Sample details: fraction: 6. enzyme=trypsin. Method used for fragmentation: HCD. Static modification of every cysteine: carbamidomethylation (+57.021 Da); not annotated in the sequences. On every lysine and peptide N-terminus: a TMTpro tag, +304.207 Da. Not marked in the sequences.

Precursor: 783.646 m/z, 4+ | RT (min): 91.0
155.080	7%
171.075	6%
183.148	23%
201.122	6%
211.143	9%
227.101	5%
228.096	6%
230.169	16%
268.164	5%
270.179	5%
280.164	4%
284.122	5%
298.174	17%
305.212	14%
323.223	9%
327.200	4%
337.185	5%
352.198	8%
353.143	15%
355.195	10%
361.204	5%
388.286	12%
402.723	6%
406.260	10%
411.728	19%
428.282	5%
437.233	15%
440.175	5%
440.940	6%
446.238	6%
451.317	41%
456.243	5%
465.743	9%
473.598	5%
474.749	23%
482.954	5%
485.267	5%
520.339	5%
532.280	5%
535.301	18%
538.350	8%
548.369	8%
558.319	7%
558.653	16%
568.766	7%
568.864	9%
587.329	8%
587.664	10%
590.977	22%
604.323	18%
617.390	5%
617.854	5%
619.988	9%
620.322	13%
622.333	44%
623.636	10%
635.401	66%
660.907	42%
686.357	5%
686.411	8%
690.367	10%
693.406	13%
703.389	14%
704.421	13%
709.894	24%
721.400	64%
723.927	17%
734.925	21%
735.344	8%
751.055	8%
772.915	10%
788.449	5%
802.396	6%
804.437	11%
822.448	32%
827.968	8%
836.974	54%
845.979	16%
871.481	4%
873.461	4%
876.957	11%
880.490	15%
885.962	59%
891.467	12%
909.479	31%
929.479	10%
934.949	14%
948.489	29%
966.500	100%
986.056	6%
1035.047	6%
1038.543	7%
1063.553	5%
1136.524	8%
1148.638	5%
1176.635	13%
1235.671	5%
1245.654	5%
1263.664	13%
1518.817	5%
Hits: {"TESVTSGPLSPEGS(ph)PSKS(ph)PSK": "98%"}
Formula: C110[13C]21H220N26[15N]6O50P2 | Explained intensity: 62% | Bonds covered: 16 of 20 | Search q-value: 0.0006 | Residues the ladder does not order: P11-S14, P15-S16
Peaks accounted for: 155.08: int GP; 183.15: int PL-28; 201.12: int VT; 211.14: int PL; 227.10: int PE; 268.16: int GPL; 280.16: int PLS-18; 284.12: int PEG; 298.17: int PLS; 305.21: intact tag; 355.20: int SGPL; 406.26: b1; 451.32: y1; 473.60: y7(3+); 520.34: y2-18; 535.30: b2; 538.35: y2; 568.86: y5-98(2+); 604.32: b3-18; 617.39: y3-18; 617.85: y5(2+); 622.33: b3; 623.64: y11(3+); 635.40: y3; 660.91: y7-98(2+); 693.41: a4; 703.39: b4-18; 704.42: y4-98; 709.89: y7(2+); 721.40: b4; 772.92: y9-98(2+); 802.40: y4; 804.44: b5-18; 822.45: b5; 885.96: y11-98(2+); 891.47: b6-18; 909.48: b6; 929.48: y12-98(2+); 934.95: y11(2+); 948.49: b7-18; 966.50: b7; 1063.55: b8; 1148.64: a9; 1176.64: b9; 1235.67: a10; 1245.65: b10-18; 1263.66: b10